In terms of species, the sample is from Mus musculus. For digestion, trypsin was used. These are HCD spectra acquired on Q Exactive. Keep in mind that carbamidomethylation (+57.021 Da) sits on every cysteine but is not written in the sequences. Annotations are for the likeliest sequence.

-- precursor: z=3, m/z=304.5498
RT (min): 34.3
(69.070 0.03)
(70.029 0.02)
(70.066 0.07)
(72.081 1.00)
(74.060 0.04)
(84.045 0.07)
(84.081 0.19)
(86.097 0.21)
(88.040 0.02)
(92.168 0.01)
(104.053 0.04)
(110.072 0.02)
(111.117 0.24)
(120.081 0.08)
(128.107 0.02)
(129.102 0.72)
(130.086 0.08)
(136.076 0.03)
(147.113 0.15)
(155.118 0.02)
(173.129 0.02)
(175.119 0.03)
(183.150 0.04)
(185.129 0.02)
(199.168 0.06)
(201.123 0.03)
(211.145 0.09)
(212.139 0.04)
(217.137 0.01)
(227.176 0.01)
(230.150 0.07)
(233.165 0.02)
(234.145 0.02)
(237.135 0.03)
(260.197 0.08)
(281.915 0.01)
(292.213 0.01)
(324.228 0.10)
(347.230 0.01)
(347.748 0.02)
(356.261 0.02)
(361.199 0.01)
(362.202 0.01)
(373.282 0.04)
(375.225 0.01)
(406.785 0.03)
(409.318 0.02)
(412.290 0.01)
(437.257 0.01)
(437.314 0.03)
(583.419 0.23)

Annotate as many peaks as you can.
70.066 is immonium P, 72.081 is immonium V, 74.060 is y1²⁺, 84.081 is immonium K-NH3, 86.097 is immonium L/I, 129.102 is y1-H2O, 130.086 is y1-NH3, 147.113 is y1, 173.129 is a2, 183.150 is internal-PL-CO, 201.123 is b2, 211.145 is internal-PL, 212.139 is internal-TK-H2O, 227.176 is internal-LL, 230.150 is internal-TK, 260.197 is y2, 292.213 is y5²⁺, 324.228 is internal-PLL, 347.748 is y6-NH3²⁺, 356.261 is y6²⁺, 373.282 is y3, 406.785 is y7²⁺, 437.314 is internal-PLLL, 583.419 is y5

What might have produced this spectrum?
VTKPLLLK, 0.99

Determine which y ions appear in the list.
y1, y2, y3, y5, y6 and y7.

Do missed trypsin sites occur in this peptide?
No missed sites.